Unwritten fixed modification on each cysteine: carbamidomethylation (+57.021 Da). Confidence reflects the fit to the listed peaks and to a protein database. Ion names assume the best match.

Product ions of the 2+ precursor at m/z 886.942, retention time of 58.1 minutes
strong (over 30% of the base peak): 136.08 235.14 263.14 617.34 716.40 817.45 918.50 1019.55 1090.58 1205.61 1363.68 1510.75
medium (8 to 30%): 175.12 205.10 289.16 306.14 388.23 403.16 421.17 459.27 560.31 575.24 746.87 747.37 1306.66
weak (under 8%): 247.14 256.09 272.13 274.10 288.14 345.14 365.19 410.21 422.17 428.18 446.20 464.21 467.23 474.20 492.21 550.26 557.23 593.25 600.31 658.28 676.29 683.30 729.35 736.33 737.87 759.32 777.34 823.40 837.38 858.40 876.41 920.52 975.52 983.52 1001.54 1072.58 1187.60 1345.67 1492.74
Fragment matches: 175.12 (y1); 289.16 (y2); 388.23 (y3); 459.27 (y4); 560.31 (y5); 617.34 (y6); 716.40 (y7); 817.45 (y8); 918.50 (y9); 1019.55 (y10); 1090.58 (y11); 1205.61 (y12); 1306.66 (y13); 1363.68 (y14); 1510.75 (y15); 263.14 (b2); 410.21 (b3); 467.23 (b4); 683.30 (b6); 272.13 (y2-NH3); 600.31 (y6-NH3); 1001.54 (y10-H2O); 1072.58 (y11-H2O); 1187.60 (y12-H2O); 1345.67 (y14-H2O); 1492.74 (y15-H2O); 746.87 (y15-H2O++); 550.26 (b5-H2O); 736.33 (b7-H2O); 837.38 (b8-H2O); 235.14 (a2); 205.10 (FG internal); 247.14 (VF internal); 256.09 (GTD-H2O internal); 274.10 (GTD internal); 288.14 (FGT-H2O internal); 306.14 (FGT internal); 345.14 (GTDA internal); 421.17 (FGTD internal); 136.08 (Y immonium); 747.37 (y15-H2O++ 13C)
Peptide call: YVFGTDATTTVGTAVNR
Assignment confidence: very strong
PTMs: none
Formula: C77H121N21O27
Calculated mass: 1771.8741 Da
Backbone bonds with an ion: 15 of 16
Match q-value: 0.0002
Protein: TonB-dependent receptor (PBR_0283, D8DV04)
Precursor neutral mass: 1771.869 Da

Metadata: The biological source of the sample is Segatella baroniae B14. The sample: strain: B14; material: cells; medium: M2-B. Cleavage enzyme: trypsin. The instrument was Q Exactive HF, and the fragmentation method was HCD.